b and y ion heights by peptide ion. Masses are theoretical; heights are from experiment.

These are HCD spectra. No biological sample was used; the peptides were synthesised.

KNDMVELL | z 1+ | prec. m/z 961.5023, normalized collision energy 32
243.145	39	b2
358.172	68	b3
489.213	44	b4
588.281	100	b5
717.324	92	b6
830.408	100	b7

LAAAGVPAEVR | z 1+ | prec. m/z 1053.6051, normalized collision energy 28
175.119	51	y1
274.187	100	y2
384.224	12	b5
403.230	4	y3
483.293	23	b6
571.320	32	y5
651.382	5	b8
670.388	7	y6
727.410	7	y7
780.425	9	b9
798.447	6	y8
869.484	4	y9
879.493	9	b10

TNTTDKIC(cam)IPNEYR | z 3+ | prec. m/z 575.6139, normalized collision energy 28
175.119	2	y1
216.098	24	b2
317.146	3	b3
338.182	9	y2
339.664	39	y5^2
387.703	1	b7^2
396.206	2	y6^2
418.193	1	b4
467.225	3	y3
467.719	5	b8^2
476.221	1	y7^2
524.261	1	b9^2
532.763	1	y8^2
533.220	1	b5
581.268	9	y4
596.811	5	y9^2
654.324	7	y10^2
678.321	100	y5
704.848	16	y11^2
755.372	44	y12^2
774.399	3	b7
791.405	6	y6
812.393	6	y13^2
934.430	10	b8
951.435	10	y7
1047.514	3	b9
1064.519	4	y8
1192.614	1	y9
1307.641	1	y10

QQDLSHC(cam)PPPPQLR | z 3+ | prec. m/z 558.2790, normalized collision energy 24
175.119	2	y1
257.124	5	b2
288.203	1	y2
305.687	8	y5^2
354.214	16	y6^2
355.167	2	b6^2
372.151	1	b3
402.740	100	y7^2
416.262	1	y3
435.182	20	b7^2
482.755	16	y8^2
483.709	4	b8^2
513.314	50	y4
532.235	5	b9^2
551.285	5	y9^2
594.801	21	y10^2
610.367	66	y5
651.343	10	y11^2
693.317	1	b12^2
707.420	40	y6
708.856	39	y12^2
772.886	3	y13^2
804.473	73	y7
869.357	12	b7
964.503	4	y8